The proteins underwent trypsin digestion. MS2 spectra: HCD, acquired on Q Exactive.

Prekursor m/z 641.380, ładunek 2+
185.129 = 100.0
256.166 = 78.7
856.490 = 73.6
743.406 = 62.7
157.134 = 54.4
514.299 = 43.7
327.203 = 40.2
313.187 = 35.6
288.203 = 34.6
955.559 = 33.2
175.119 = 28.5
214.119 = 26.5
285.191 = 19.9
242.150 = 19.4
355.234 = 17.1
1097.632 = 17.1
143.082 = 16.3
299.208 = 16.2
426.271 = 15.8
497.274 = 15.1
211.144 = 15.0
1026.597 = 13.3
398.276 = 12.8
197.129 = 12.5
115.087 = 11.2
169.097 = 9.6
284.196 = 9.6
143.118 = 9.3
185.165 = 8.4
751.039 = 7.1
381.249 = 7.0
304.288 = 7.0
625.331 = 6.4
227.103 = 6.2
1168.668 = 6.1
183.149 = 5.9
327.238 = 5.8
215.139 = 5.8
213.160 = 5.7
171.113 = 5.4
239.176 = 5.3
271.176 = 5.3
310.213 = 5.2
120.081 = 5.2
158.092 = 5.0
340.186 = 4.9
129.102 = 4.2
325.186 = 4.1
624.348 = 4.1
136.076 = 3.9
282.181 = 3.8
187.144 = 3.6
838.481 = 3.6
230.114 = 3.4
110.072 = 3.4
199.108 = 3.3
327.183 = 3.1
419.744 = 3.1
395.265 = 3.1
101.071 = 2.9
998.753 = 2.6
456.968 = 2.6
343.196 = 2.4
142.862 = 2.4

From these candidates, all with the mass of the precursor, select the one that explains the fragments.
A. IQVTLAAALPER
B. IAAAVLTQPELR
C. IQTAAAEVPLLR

Final answer: B, IAAAVLTQPELR.

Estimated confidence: 99%
Annotated peaks:
  101.071 imm. Q
  115.087 int AA-CO
  143.082 int AA
  143.118 int AV-CO
  157.134 a(2)
  158.092 y(1)-NH3
  171.113 int AV
  175.119 y(1)
  185.129 b(2)
  185.165 int VL-CO
  187.144 int LT-CO
  197.129 int LT-H2O
  199.108 int PE-CO
  213.160 int VL
  214.119 int AAA
  215.139 int LT
  227.103 int PE
  230.114 int TQ
  242.150 int AAV
  256.166 b(3)
  271.176 y(2)-NH3
  284.196 int AVL
  288.203 y(2)
  299.208 a(4)
  313.187 int AAAV
  325.186 int LTQ-H2O
  327.203 b(4)
  340.186 int PEL
  343.196 int LTQ
  355.234 int AAVL
  398.276 a(5)
  419.744 y(7)-H2O²⁺
  426.271 b(5)
  497.274 y(4)-NH3
  514.299 y(4)
  624.348 y(5)-H2O
  625.331 y(5)-NH3
  743.406 y(6)
  838.481 y(7)-H2O
  856.490 y(7)
  955.559 y(8)
  1026.597 y(9)
  1097.632 y(10)
  1168.668 y(11)